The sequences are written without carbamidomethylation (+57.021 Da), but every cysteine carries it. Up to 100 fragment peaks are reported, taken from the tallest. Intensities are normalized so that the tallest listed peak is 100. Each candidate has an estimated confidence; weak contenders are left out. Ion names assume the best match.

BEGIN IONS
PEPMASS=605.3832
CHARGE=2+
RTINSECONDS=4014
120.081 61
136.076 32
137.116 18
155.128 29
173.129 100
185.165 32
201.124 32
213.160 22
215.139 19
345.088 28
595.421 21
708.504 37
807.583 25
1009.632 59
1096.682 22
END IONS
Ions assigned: [(137.116, "y1-18"), (155.128, "y1"), (173.129, "a2"), (185.165, "VL-28 internal"), (201.124, "b2"), (213.160, "VL internal"), (215.139, "LT internal"), (595.421, "y5"), (708.504, "y6"), (807.583, "y7"), (1009.632, "y9"), (1096.682, "y10")]
Likeliest peptide: LSSDVLTLLIK(+8.01) 99%
Modifications: a heavy SILAC label on K11
Theoretical neutral mass: 1208.7471 Da
Precursor mass error: +3.9 ppm
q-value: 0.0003
Measured neutral mass: 1208.752 Da

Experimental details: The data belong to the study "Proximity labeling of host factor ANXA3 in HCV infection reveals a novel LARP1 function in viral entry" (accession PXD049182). Sample conditions: organism: Homo sapiens; hepatitis C virus; strain: Huh7.5; material: cell lysate streptavidin pull-down; extract: biotinylated proteins, streptavidin enrichment, in-gel trypsin digest. Proteolysis was carried out with trypsin. Instrument: Q Exactive (fragmentation by HCD).